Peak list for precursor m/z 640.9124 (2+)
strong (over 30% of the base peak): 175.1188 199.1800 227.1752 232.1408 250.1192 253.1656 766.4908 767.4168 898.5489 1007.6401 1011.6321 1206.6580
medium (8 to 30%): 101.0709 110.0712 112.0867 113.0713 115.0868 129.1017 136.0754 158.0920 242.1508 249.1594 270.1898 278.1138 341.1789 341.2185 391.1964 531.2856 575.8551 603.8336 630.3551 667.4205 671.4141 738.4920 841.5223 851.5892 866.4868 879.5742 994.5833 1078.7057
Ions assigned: y1+ (175.1188), y6+ (671.4141), y8+ (841.5223), y9+ (898.5489), y10+ (1011.6321), b2+ (270.1898), b7+ (667.4205), b8+ (766.4908), b9+ (879.5742), b10+ (1007.6401), y1-NH3+ (158.0920), y11-NH3++ (575.8551), b2-NH3+ (253.1656), a8+ (738.4920), internal-LQ (242.1508), Imm-Q (101.0709), Imm-R-NH3 (112.0867)
Proposed peptide: IRIGGLGVLQVR
Match confidence: almost certain, 99%
Mods: none
Monoisotopic mass: 1279.8088 Da
Error: +1.1 ppm
Bond coverage: 9 of 11
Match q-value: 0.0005
Further peaks fit a co-eluting peptide: LLNYIVPDKVHVLADGR (3+, m/z 641.37): b2+ (227.1752), y2+ (232.1408), b3+ (341.2185), y5+ (531.2856), y6+ (630.3551), y7+ (767.4168), y8+ (866.4868), y11+ (1206.6580)

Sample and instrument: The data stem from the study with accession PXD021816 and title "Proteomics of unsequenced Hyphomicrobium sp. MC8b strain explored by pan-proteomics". Taxonomy: Hyphomicrobium sp. MC8b. Differential label-free shotgun proteomics of the unsequenced dichloromethane-degrading bacterium Hyphomicrobium sp. MC8b grown with dichloromethane or methanol as sole carbon source (five biological replicates each in the study), searched against a pan-proteome database of 13 Hyphomicrobium genomes. The aim was to identify proteins needed for dichloromethane degradation, notably the DcmA dehalogenase. Conditions of this sample: strain: MC8b; material: cells; medium: mineral minimal medium; time: exponential phase; genome: PRJEB40967. Protease used: trypsin. Note that the instrument was Q Exactive HF.